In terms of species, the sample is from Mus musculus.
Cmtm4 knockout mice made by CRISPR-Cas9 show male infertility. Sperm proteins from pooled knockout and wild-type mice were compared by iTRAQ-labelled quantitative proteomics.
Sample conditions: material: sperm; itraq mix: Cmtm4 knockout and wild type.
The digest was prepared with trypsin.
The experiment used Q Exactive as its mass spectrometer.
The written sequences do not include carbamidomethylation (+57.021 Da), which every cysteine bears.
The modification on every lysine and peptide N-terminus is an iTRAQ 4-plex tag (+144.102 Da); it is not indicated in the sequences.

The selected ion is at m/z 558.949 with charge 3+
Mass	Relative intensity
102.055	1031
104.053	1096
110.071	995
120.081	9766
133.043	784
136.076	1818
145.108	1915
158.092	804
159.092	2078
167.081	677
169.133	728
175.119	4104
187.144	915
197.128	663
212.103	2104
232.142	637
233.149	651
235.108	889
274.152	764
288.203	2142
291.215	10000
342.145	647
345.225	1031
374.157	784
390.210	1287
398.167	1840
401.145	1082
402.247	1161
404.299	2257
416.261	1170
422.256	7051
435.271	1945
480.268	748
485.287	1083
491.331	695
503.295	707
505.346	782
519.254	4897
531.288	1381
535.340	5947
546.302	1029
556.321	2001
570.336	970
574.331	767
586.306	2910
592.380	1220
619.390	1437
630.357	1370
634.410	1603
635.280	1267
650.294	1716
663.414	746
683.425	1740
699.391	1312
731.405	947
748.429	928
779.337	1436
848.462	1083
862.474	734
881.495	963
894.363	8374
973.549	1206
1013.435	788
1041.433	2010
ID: SSAEMEDFVLMK
Confidence: 0.99
Intensity explained: 50%
Species: Mus musculus
Observed mass: 1673.825 Da
Order taken from the database: S2-A3
Peak labels:
102.055	E immonium
104.053	M immonium
120.081	F immonium
145.108	intact tag
232.142	b(1)
291.215	y(1)
390.210	b(3)
422.256	y(2)
519.254	b(4)
535.340	y(3)
634.410	y(4)
650.294	b(5)
779.337	b(6)
894.363	b(7)
1013.435	a(8)
1041.433	b(8)